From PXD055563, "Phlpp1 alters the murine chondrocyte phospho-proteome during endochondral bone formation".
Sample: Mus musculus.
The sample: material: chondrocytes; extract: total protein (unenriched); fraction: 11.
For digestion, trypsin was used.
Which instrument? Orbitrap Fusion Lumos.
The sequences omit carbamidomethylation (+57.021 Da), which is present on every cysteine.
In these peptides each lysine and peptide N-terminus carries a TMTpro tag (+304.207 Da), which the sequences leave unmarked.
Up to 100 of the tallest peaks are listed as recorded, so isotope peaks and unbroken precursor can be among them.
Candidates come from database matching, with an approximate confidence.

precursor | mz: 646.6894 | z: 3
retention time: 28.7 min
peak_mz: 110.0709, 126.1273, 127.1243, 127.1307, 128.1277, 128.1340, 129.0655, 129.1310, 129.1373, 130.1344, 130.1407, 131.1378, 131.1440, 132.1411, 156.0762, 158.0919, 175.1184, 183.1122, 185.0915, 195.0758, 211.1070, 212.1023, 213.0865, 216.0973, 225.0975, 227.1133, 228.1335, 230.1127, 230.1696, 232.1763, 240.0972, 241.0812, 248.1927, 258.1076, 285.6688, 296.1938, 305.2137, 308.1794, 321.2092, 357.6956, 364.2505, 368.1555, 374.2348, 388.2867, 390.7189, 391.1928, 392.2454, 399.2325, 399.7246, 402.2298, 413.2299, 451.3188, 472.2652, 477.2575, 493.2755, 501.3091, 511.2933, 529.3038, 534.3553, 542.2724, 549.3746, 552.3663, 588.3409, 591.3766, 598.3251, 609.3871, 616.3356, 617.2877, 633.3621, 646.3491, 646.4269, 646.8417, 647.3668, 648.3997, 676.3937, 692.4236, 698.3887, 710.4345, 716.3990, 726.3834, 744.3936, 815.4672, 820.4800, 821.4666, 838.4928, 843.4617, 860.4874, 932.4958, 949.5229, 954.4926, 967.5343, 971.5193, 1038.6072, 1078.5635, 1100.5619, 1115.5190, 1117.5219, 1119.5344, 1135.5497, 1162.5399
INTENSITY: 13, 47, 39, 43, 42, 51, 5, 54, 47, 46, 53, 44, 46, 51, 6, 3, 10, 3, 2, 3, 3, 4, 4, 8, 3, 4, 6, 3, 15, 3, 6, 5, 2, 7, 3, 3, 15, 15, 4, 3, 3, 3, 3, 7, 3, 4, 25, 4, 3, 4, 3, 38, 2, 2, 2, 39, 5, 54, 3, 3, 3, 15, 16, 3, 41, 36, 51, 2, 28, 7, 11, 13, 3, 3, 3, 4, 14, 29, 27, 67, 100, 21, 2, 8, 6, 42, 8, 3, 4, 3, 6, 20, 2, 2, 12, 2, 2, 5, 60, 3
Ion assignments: 451.3188 -> y1 +K, 552.3663 -> y2 +T, 609.3871 -> y3 +G, 710.4345 -> y4 +T, 838.4928 -> y5 +Q, 967.5343 -> y6 +E, 392.2454 -> b1 +S, 529.3038 -> b2 +H, 616.3356 -> b3 +S, 744.3936 -> b4 +Q, 843.4617 -> b5 +V, 971.5193 -> b6 +Q, 1100.5619 -> b7 +E, 534.3553 -> y2-H2O, 591.3766 -> y3-H2O, 296.1938 -> y3-H2O++, 692.4236 -> y4-H2O, 820.4800 -> y5-H2O, 821.4666 -> y5-NH3, 949.5229 -> y6-H2O, 1078.5635 -> y7-NH3, 511.2933 -> b2-H2O, 598.3251 -> b3-H2O, 726.3834 -> b4-H2O, 413.2299 -> b5-H2O++, 954.4926 -> b6-NH3, 477.2575 -> b6-H2O++, 542.2724 -> b7-NH3++, 364.2505 -> a1, 501.3091 -> a2, 588.3409 -> a3, 716.3990 -> a4, 815.4672 -> a5, 212.1023 -> internal-QT-H2O, 216.0973 -> internal-SQ, 225.0975 -> internal-HS, 228.1335 -> internal-QV, 230.1127 -> internal-QT, 240.0972 -> internal-QE-H2O, 258.1076 -> internal-QE, 110.0709 -> imm. H, 305.2137 -> whole tag, 126.1273 -> tag reporter, 127.1243 -> tag reporter, 127.1307 -> tag reporter, 128.1277 -> tag reporter, 128.1340 -> tag reporter, 129.1310 -> tag reporter, 129.1373 -> tag reporter, 130.1344 -> tag reporter, 130.1407 -> tag reporter, 131.1378 -> tag reporter, 131.1440 -> tag reporter, 132.1411 -> tag reporter
Rank 1: SHSQVQEQTGTK [confident, 99%]
Molecular formula: C69[13C]14H138N20[15N]4O28; Precursor mass error: +0.0 ppm; Matched intensity: 81%; Backbone bonds with an ion: 11 of 11; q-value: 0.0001; Taxon: Mus musculus; Measured neutral mass: 1937.046 Da